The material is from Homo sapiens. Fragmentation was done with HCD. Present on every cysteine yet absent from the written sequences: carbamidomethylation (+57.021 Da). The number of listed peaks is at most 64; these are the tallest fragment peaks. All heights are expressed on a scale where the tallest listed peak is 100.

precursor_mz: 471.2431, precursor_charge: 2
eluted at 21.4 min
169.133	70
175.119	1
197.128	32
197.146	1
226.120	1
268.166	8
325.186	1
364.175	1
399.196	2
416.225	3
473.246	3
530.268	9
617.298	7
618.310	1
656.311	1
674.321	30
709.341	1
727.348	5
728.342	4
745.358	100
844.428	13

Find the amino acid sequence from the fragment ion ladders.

Precursor neutral mass is 940.472 Da (m/z 471.2431, charge state 2+).

y series read C-terminus first; origin at water plus a proton (19.018):
y1 175.119: +156.101 = R
y(n) 416.225: +241.106 = a stretch of undetermined residues
y(n) 473.246: +57.021 = G
y(n) 530.268: +57.022 = G
y(n) 617.298: +87.030 = S
y(n) 674.321: +57.023 = G
y(n) 745.358: +71.037 = A
y(n) 844.428: +99.070 = V
From: last y ion; to: whole peptide (MH+); difference: 97.05 = P

Here is the b series, read from the N-terminus and starting from a proton (1.007):
b2 197.128: +196.121 = a mass that would fit P + V
b3 268.166: +71.038 = A
b4 325.186: +57.020 = G

So far the sequence reads PVAGSGG(241.106 Da)R, with masses in place of the unread parts.

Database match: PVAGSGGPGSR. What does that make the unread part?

241.106: PGS, 241.106 by calculation
Whole peptide: calculated 940.473 Da, measured 940.472.

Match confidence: 0.99
Explained peaks: 169.133 = a2; 175.119 = y1; 197.128 = b2; 268.166 = b3; 325.186 = b4; 364.175 = y9-18^2; 399.196 = y4-17; 416.225 = y4; 473.246 = y5; 530.268 = y6; 617.298 = y7; 656.311 = y8-18; 674.321 = y8; 727.348 = y9-18; 745.358 = y9; 844.428 = y10